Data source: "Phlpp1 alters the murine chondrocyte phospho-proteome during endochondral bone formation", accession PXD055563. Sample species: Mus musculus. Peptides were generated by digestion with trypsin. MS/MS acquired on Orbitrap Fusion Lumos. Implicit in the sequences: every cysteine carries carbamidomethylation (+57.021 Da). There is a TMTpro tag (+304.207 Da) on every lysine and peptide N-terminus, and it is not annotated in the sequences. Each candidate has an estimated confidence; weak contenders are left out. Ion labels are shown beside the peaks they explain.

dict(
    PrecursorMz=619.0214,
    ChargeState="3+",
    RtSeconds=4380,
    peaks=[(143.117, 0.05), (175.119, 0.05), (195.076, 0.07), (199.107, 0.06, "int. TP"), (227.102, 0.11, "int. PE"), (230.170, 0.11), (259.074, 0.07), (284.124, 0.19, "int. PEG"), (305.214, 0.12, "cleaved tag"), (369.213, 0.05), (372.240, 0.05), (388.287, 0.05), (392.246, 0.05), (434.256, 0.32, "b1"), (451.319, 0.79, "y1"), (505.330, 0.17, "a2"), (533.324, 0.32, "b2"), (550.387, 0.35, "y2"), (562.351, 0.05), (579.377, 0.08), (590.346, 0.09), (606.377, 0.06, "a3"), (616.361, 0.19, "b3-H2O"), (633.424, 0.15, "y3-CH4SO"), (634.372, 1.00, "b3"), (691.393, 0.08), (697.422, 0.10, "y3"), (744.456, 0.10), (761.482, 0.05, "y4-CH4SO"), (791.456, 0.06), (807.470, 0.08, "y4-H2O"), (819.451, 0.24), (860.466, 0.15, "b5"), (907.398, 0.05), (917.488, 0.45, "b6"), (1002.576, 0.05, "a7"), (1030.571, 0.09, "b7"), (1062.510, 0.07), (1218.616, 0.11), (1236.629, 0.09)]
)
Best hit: EVTPEGLQM(ox)VK [very high]
PTMs: oxidation on M9; Cleavages seen: 9 of 10; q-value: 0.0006; Protein's organism: Mus musculus; Residues the ladder does not order: P4-E5